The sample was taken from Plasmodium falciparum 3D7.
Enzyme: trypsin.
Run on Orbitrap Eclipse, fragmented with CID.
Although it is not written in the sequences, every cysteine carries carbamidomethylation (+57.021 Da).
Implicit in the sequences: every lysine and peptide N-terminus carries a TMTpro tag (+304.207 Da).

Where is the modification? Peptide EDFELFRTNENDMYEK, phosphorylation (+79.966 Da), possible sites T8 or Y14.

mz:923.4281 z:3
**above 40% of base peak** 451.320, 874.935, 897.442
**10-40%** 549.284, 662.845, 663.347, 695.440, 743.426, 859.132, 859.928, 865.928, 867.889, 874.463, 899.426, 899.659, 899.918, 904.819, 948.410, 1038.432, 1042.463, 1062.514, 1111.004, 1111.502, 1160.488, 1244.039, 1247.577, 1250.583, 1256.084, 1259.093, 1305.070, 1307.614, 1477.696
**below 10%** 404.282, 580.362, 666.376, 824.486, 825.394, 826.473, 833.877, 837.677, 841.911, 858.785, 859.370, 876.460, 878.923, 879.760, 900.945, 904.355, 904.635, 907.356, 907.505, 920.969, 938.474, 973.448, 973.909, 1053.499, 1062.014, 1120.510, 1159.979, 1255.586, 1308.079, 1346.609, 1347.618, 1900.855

Assigned site T8: EDFELFRT(+79.97)NENDMYEK. Checked against y3 at 743.426, y4 at 874.463 and y8 at 1346.609: T8 fits, no fit for Y14.

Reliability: confident, 99%
Ions assigned: 451.320: y1, 549.284: b2, 580.362: y2, 662.845: b8-H3PO4++, 663.347: b8-H3PO4++ M+1, 743.426: y3, 825.394: b4, 874.463: y4, 938.474: b5, 1346.609: y8, 1347.618: y8 M+1